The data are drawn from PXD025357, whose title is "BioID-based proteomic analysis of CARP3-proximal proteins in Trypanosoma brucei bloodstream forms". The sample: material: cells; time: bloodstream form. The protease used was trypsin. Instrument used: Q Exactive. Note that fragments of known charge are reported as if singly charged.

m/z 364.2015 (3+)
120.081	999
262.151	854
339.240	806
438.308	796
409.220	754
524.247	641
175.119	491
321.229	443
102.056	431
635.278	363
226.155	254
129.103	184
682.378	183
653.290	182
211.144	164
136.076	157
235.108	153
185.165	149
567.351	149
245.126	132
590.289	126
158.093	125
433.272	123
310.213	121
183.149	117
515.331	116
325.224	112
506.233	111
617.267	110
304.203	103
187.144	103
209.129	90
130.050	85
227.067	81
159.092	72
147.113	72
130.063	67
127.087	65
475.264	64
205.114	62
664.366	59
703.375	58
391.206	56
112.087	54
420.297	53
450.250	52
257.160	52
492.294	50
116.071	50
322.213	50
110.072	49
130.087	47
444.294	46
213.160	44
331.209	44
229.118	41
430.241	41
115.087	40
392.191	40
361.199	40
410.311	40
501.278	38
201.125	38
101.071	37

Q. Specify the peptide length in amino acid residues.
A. The peptide has 9 residues.

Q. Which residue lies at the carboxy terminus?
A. Arginine (R)

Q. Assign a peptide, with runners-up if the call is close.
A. KPIVEDFSR
Estimated probability: 99%

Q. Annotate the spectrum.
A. 102.056 imm(E), 112.087 imm(R-NH3), 120.081 imm(F), 158.093 y1-NH3, 175.119 y1, 185.165 internal IV-CO, 201.125 internal VE-CO, 205.114 y3(2+), 209.129 b2-NH3, 211.144 b4-NH3(2+), 213.160 internal IV, 226.155 b2, 229.118 internal VE, 235.108 internal FS, 245.126 y2-NH3, 262.151 y2, 310.213 internal PIV, 321.229 b3-H2O, 322.213 b3-NH3, 339.240 b3, 391.206 y3-H2O, 392.191 y3-NH3, 409.220 y3, 410.311 a4, 420.297 b4-H2O, 438.308 b4, 506.233 y4-H2O, 524.247 y4, 567.351 b5, 635.278 y5-H2O, 653.290 y5, 664.366 b6-H2O, 682.378 b6

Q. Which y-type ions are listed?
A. y1, y2, y3, y4 and y5.

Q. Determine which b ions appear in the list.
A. b2, b3, b4, b5 and b6.